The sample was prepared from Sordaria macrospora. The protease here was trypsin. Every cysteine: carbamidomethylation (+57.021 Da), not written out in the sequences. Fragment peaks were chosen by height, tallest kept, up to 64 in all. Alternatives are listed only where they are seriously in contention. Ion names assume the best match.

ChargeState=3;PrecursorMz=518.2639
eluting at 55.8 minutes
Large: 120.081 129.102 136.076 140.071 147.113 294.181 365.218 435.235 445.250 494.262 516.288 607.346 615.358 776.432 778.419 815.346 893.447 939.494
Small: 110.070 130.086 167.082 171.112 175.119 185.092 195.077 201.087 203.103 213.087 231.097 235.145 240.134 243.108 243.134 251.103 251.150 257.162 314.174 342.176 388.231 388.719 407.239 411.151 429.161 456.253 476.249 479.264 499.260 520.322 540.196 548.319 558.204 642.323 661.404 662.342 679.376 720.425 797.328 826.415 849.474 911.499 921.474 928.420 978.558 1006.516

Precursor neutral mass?
It is 1551.770 Da, since (m/z − 1.00728) × 3 gives that value.

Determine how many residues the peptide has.
Its length is 13 residues.

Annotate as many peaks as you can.
147.113 is y1+, 294.181 is y2+, 365.218 is y3+, 494.262 is y4+, 607.346 is y5+, 720.425 is y6+, 849.474 is y7+, 231.097 is b2+, 129.102 is y1-H2O+, 130.086 is y1-NH3+, 476.249 is y4-H2O+, 213.087 is b2-H2O+, 429.161 is b4-H2O+, 558.204 is b5-H2O+, 815.346 is b7-H2O+, 928.420 is b8-H2O+, 203.103 is a2+, 120.081 is F immonium

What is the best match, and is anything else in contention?
ETDTEKELLEAFK [confident, 99%]
Probably mixed in: PTVHLLDYVAGNVR (3+), giving 175.119 is y1+, 388.231 is y3+, 435.235 is b4+, 445.250 is y4+, 516.288 is y5+, 548.319 is b5+, 615.358 is y6+, 661.404 is b6+, 776.432 is b7+, 778.419 is y7+, 893.447 is y8+, 939.494 is b8+